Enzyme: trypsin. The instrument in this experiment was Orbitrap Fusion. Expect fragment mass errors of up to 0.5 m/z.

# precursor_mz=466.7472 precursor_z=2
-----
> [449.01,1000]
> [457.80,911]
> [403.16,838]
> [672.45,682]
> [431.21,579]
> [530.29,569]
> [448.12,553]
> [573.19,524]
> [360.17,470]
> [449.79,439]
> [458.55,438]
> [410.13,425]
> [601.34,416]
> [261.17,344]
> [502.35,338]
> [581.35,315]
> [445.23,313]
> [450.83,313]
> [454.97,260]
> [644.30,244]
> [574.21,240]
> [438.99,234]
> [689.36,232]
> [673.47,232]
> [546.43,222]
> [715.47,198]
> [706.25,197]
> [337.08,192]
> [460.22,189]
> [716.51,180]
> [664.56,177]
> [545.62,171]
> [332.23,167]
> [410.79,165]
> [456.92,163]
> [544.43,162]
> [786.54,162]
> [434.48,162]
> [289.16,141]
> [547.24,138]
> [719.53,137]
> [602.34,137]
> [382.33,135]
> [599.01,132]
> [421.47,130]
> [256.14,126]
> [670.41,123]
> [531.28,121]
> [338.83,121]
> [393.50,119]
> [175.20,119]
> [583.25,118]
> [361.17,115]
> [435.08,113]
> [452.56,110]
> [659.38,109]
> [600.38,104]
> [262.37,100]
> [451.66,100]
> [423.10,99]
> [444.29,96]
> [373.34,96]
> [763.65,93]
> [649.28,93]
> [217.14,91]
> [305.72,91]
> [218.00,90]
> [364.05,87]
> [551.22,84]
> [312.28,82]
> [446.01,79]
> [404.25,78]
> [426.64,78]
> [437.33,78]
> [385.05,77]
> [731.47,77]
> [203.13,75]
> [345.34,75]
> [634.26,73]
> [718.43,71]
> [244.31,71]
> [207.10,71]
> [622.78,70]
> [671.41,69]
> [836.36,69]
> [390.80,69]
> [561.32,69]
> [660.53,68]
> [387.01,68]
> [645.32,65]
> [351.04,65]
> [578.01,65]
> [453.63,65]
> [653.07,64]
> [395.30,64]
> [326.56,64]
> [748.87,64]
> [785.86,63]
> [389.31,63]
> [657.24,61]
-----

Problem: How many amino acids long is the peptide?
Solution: A total of 10 residues.

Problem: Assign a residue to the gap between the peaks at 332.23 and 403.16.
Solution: Peak-to-peak difference 70.93; matches alanine (A), residue mass 71.04.

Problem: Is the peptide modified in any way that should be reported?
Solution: Yes. Mods: acetylation on the N-terminus and oxidation on M2.

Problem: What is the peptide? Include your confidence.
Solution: [Acetyl]-AM[Oxidation]AAVAAAAK
Posterior probability: 99%

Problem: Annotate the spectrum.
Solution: 457.80: precursor-H2O++, 403.16: b4, 672.45: y8, 431.21: y5, 530.29: y6, 573.19: b6, 360.17: y4, 410.13: y9++, 601.34: y7, 261.17: b2, 502.35: b5, 644.30: b7, 574.21: b6 M+1, 673.47: y8 M+1, 332.23: b3, 289.16: y3, 602.34: y7 M+1, 531.28: y6 M+1, 361.17: y4 M+1, 404.25: b4 M+1, 385.05: b4-H2O, 645.32: b7 M+1

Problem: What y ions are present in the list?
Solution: y3, y4, y5, y6, y7, y8 and y9.